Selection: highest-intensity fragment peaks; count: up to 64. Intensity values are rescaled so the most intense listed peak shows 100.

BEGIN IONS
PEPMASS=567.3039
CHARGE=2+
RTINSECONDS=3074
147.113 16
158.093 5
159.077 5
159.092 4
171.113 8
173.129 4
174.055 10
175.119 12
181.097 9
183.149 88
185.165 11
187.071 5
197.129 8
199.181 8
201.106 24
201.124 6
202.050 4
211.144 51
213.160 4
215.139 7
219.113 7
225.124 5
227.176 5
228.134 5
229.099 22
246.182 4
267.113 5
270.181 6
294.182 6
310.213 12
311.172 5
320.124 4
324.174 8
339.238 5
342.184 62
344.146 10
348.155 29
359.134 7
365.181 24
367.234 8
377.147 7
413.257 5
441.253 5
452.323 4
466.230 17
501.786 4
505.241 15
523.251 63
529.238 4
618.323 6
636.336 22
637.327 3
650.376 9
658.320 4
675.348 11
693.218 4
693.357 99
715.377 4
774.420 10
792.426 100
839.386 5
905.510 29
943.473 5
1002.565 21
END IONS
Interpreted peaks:
- y1, 147.113
- y2, 365.181
- y3, 466.230
- y4, 523.251
- y5, 636.336
- y6, 693.357
- y7, 792.426
- y8, 905.510
- y9, 1002.565
- y9 2+, 501.786
- b2, 229.099
- b3, 342.184
- b4, 441.253
- y2-NH3, 348.155
- y4-H2O, 505.241
- y5-H2O, 618.323
- y6-H2O, 675.348
- y7-H2O, 774.420
- b3-H2O, 324.174
- b7-H2O, 650.376
- a2, 201.106
- a4, 413.257
- int GT, 159.077
- int GL, 171.113
- int PI-CO, 183.149
- int IV-CO, 185.165
- int PI, 211.144
- int IV, 213.160
- int GLG, 228.134
- int IVG, 270.181
- int PIV, 310.213
- int TW(diox), 320.124
- int GTW(diox)-H2O, 359.134
- int PIVG, 367.234
- int GTW(diox), 377.147
- immonium W, 159.092
Peptide candidates:
1. MPIVGLGTW(diox)K [90%]
Matched intensity: 83%; Bonds covered: 9 of 9; From protein: Aldo-keto reductase family 1 member B10 (AKR1B10, O60218); Residues: 13-22; Neutral mass: 1132.593 Da

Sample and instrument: Taxon: Homo sapiens. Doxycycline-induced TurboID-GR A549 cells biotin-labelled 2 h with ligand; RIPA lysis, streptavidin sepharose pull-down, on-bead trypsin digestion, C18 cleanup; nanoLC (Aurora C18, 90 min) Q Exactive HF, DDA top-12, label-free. Conditions of this sample: strain: A549; material: cells; extract: streptavidin pull-down of biotinylated proteins. Enzyme: trypsin. Run on Q Exactive HF, fragmented with HCD.